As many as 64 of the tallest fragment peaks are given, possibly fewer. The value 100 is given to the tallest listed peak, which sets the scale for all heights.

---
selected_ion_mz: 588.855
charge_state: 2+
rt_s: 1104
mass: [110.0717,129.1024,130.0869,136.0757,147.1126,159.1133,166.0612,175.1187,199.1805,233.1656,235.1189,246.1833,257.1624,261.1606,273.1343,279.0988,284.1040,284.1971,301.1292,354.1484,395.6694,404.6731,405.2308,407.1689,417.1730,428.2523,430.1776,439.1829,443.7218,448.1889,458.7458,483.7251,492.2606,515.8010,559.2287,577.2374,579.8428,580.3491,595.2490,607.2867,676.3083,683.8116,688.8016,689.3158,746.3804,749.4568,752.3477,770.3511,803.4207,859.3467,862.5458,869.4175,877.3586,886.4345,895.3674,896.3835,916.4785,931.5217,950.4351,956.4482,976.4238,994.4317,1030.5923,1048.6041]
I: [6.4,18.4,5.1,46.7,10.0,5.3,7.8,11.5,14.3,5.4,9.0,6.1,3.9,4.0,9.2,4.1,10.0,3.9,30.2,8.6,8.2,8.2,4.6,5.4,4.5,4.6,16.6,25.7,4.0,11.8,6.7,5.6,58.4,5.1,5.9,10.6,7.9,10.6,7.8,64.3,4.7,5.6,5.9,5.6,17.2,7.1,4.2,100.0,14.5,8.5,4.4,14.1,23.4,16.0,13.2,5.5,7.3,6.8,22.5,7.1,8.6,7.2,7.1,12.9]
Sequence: KGEIFLDKVK
Posterior probability: 90%
PTMs: none; Chemical formula: C55H93N13O15; Theoretical neutral mass: 1175.6914 Da; From protein: Uncharacterized protein (Celly_3105, F0RDW7); Neutral mass: 1175.695 Da; Stretches of unproven order: G2-E3, F5-D7
Ion assignments:
m/z 129.1024: y1-H2O
m/z 130.0869: y1-NH3
m/z 147.1126: y1
m/z 246.1833: y2
m/z 428.2523: b4
m/z 515.8010: b9++
m/z 579.8428: p-H2O++
m/z 580.3491: p-NH3++
m/z 749.4568: y6
m/z 803.4207: b7
m/z 862.5458: y7
m/z 931.5217: b8
m/z 1030.5923: b9
m/z 1048.6041: y9
Probable co-eluting peptide: YHPHGDTSVYDSMVR, charge 3, m/z 588.60; its peaks: y1 175.1187, b2 301.1292, y3 405.2308, y4 492.2606, y5 607.2867, y6 770.3511, y7 869.4175, b8 895.3674, y8 956.4482, b9 994.4317

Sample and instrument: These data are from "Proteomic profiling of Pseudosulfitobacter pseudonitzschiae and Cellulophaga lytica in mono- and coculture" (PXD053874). Species in the dataset: Cellulophaga lytica and Pseudosulfitobacter pseudonitzschiae. Cells harvested from RMAR agar plates, lysed in SDS/DTT buffer by sonication, digested using protein aggregation capture on microparticles; nano-LC (nLC1000) Orbitrap Exploris 480 data-dependent MS/MS, label-free quantification with MaxQuant. The digestion used trypsin. How were the spectra acquired? On Orbitrap Exploris 480, using HCD.